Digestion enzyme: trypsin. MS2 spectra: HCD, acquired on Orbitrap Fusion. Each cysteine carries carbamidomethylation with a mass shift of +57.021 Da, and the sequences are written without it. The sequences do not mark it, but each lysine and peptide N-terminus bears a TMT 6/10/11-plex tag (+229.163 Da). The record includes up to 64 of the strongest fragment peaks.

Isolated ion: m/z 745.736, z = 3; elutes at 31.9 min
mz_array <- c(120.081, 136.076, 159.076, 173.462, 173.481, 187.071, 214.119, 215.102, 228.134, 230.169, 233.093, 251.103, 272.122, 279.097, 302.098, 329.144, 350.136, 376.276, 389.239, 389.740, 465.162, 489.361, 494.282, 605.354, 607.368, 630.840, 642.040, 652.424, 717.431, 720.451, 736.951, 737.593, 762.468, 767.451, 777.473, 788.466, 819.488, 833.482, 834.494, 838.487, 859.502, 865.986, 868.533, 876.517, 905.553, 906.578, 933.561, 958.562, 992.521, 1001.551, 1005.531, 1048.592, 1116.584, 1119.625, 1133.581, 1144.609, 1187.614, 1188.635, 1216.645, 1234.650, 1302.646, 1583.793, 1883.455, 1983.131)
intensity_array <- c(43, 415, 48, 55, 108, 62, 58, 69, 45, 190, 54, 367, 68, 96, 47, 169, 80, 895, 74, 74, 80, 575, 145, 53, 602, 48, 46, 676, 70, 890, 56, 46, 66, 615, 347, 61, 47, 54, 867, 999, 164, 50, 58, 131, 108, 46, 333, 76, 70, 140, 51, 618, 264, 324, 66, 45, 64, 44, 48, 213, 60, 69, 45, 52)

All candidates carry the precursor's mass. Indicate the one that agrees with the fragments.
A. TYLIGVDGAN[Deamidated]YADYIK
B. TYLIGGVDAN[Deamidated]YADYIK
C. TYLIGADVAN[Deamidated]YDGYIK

Final answer: B, TYLIGGVDAN[Deamidated]YADYIK. Match counts for b and y ions: 16 for A, 19 for B and 8 for C.

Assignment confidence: 99%
Fragment annotation:
y1: 376.276
y2: 489.361
y3: 652.424
y4: 767.451
y5: 838.487
y6: 1001.551
y7: 1116.584
y8: 1187.614
y9: 1302.646
b2: 494.282
b3: 607.368
b4: 720.451
b5: 777.473
b6: 834.494
b7: 933.561
b8: 1048.592
b9: 1119.625
b10: 1234.650
b13: 1583.793
b10-H2O: 1216.645
DA-CO internal: 159.076
DA internal: 187.071
GGV internal: 214.119
VD internal: 215.102
IGG internal: 228.134
N[Deamidated]Y-CO internal: 251.103
GVD internal: 272.122
N[Deamidated]Y internal: 279.097
DAN[Deamidated] internal: 302.098
GGVD internal: 329.144
AN[Deamidated]Y internal: 350.136
DAN[Deamidated]Y internal: 465.162
immonium Y: 136.076
whole tag: 230.169